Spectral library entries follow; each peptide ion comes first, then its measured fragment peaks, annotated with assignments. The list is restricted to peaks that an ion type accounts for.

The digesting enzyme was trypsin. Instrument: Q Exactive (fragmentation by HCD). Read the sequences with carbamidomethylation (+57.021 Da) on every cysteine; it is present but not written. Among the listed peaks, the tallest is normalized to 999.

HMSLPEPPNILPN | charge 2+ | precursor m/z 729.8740
1) 110.072 (rel. 29) [immonium H]
2) 133.061 (rel. 54) [y_1]
3) 211.144 (rel. 16) [int(LP)]
4) 212.103 (rel. 21) [y_2-H2O]
5) 213.087 (rel. 103) [y_2-NH3]
6) 227.103 (rel. 13) [int(PE)]
7) 230.114 (rel. 999) [y_2]
8) 269.107 (rel. 60) [b_2]
9) 309.156 (rel. 101) [int(PPN)]
10) 324.157 (rel. 12) [int(PEP)]
11) 325.189 (rel. 15) [y_3-H2O]
12) 343.199 (rel. 75) [y_3]
13) 356.140 (rel. 26) [b_3]
14) 387.685 (rel. 12) [b_7-H2O 2+]
15) 396.689 (rel. 22) [b_7 2+]
16) 422.240 (rel. 68) [int(PPNI)]
17) 438.272 (rel. 11) [y_4-H2O]
18) 441.228 (rel. 12) [a_4]
19) 445.217 (rel. 13) [b_8 2+]
20) 451.213 (rel. 38) [b_4-H2O]
21) 469.223 (rel. 75) [b_4]
22) 502.241 (rel. 19) [b_9 2+]
23) 535.327 (rel. 101) [int(PPNIL)]
24) 558.779 (rel. 74) [b_10 2+]
25) 566.275 (rel. 11) [b_5]
26) 648.334 (rel. 36) [int(PEPPNI)]
27) 667.325 (rel. 12) [a_6]
28) 677.306 (rel. 29) [b_6-H2O]
29) 695.319 (rel. 249) [b_6]
30) 764.431 (rel. 55) [y_7]
31) 792.375 (rel. 19) [b_7]
32) 985.465 (rel. 13) [b_9-H2O]
33) 1003.468 (rel. 188) [b_9]
34) 1088.552 (rel. 42) [a_10]
35) 1098.550 (rel. 16) [b_10-H2O]
36) 1116.551 (rel. 164) [b_10]
37) 1201.643 (rel. 62) [a_11]
38) 1211.629 (rel. 24) [b_11-H2O]
39) 1229.636 (rel. 270) [b_11]
Confidence: confident

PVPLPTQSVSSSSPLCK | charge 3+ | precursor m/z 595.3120
1) 101.072 (rel. 239) [immonium Q]
2) 129.103 (rel. 226) [y_1-H2O]
3) 130.087 (rel. 138) [y_1-NH3]
4) 147.113 (rel. 254) [y_1]
5) 157.097 (rel. 88) [int(SP-CO)]
6) 159.113 (rel. 145) [int(SV-CO)]
7) 169.134 (rel. 744) [a_2]
8) 183.149 (rel. 256) [int(PL-CO)]
9) 185.092 (rel. 117) [int(SP)]
10) 187.108 (rel. 228) [int(SV)]
11) 197.129 (rel. 536) [b_2]
12) 199.108 (rel. 95) [int(PT)]
13) 211.144 (rel. 227) [int(PL)]
14) 294.181 (rel. 241) [b_3]
15) 307.143 (rel. 368) [y_2]
16) 327.166 (rel. 164) [int(PTQ)]
17) 407.266 (rel. 270) [b_4]
18) 414.199 (rel. 87) [int(PTQS)]
19) 517.282 (rel. 543) [y_4]
20) 604.315 (rel. 197) [y_5]
21) 605.363 (rel. 107) [b_6]
22) 624.336 (rel. 108) [int(PLPTQS)]
23) 689.340 (rel. 83) [y_13 2+]
24) 691.340 (rel. 240) [y_6]
25) 778.378 (rel. 303) [y_7]
26) 802.449 (rel. 224) [b_8-H2O]
27) 820.453 (rel. 166) [b_8]
28) 865.409 (rel. 999) [y_8]
29) 964.476 (rel. 125) [y_9]
30) 989.530 (rel. 111) [b_10-NH3]
31) 1051.508 (rel. 181) [y_10]
Confidence: confident

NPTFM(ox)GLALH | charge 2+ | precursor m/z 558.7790
1) 110.072 (rel. 512) [immonium H]
2) 120.081 (rel. 190) [immonium F]
3) 156.077 (rel. 999) [y_1]
4) 184.108 (rel. 102) [a_2]
5) 195.076 (rel. 155) [b_2-NH3]
6) 212.103 (rel. 230) [b_2]
7) 269.161 (rel. 180) [y_2]
8) 340.198 (rel. 218) [y_3]
9) 501.759 (rel. 256) [y_9 2+]
10) 510.309 (rel. 312) [y_5]
11) 657.339 (rel. 229) [y_6]
12) 804.408 (rel. 252) [y_7]
13) 905.454 (rel. 126) [y_8]
Confidence: confident

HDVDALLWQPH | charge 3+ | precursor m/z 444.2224
1) 110.072 (rel. 665) [immonium H]
2) 156.077 (rel. 377) [y_1]
3) 159.092 (rel. 303) [immonium W]
4) 235.120 (rel. 344) [y_2-H2O]
5) 253.094 (rel. 165) [b_2]
6) 253.130 (rel. 999) [y_2]
7) 363.180 (rel. 147) [y_3-H2O]
8) 364.161 (rel. 176) [y_3-NH3]
9) 467.191 (rel. 228) [b_4]
10) 510.232 (rel. 109) [a_5]
11) 538.226 (rel. 650) [b_5]
12) 567.268 (rel. 131) [y_4]
13) 623.315 (rel. 129) [a_6]
14) 651.310 (rel. 390) [b_6]
Confidence: confident

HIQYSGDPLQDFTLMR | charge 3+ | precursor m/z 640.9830
1) 101.071 (rel. 130) [immonium Q]
2) 110.072 (rel. 194) [immonium H]
3) 120.081 (rel. 999) [immonium F]
4) 136.076 (rel. 170) [immonium Y]
5) 175.120 (rel. 168) [y_1]
6) 251.151 (rel. 85) [b_2]
7) 449.705 (rel. 79) [b_8 2+]
8) 520.294 (rel. 84) [y_4]
9) 542.275 (rel. 58) [b_4]
10) 667.367 (rel. 134) [y_5]
11) 782.392 (rel. 290) [y_6]
12) 801.354 (rel. 450) [b_7]
13) 893.422 (rel. 71) [y_7-NH3]
14) 910.440 (rel. 344) [y_7]
15) 1011.490 (rel. 71) [b_9]
Confidence: confident